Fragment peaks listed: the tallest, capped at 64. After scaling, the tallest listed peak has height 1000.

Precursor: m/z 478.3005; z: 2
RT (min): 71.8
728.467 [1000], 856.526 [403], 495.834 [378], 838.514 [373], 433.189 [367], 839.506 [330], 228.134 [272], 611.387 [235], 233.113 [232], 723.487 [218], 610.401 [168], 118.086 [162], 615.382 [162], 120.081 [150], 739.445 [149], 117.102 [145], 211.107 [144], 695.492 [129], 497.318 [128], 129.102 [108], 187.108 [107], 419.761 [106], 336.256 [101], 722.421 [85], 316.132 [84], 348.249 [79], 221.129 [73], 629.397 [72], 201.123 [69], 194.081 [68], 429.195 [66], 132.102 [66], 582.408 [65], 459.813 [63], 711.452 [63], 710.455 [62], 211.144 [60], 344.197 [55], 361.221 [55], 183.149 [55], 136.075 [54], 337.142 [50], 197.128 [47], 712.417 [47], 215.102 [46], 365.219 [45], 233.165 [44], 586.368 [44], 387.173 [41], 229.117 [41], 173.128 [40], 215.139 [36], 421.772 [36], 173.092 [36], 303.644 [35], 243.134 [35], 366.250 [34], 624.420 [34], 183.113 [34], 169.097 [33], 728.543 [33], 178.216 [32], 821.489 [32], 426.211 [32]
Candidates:
#1 VQIRILDV - high
Elemental formula: C43H78N12O12 | Neutral mass: 954.586 Da | Residues whose order the peaks leave open: none
Annotated peaks: {"118.09": "y1", "233.11": "y2", "615.38": "y5", "728.47": "y6", "856.53": "y7", "228.13": "b2", "497.32": "b4", "610.40": "b5", "723.49": "b6", "838.51": "b7", "419.76": "b7^2", "215.10": "y2-H2O", "710.46": "y6-H2O", "839.51": "y7-NH3", "211.11": "b2-NH3", "821.49": "b7-NH3", "582.41": "a5", "695.49": "a6", "201.12": "internal-LD-CO", "229.12": "internal-LD"}

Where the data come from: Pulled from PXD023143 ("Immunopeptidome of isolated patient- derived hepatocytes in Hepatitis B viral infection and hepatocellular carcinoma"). The biological source of the sample is Homo sapiens. Recorded for this sample: extract: HLA-I bound peptides (immunoprecipitation). Digestion enzyme: none used. Peptides were fragmented with HCD and the spectra were recorded on Orbitrap Fusion Lumos.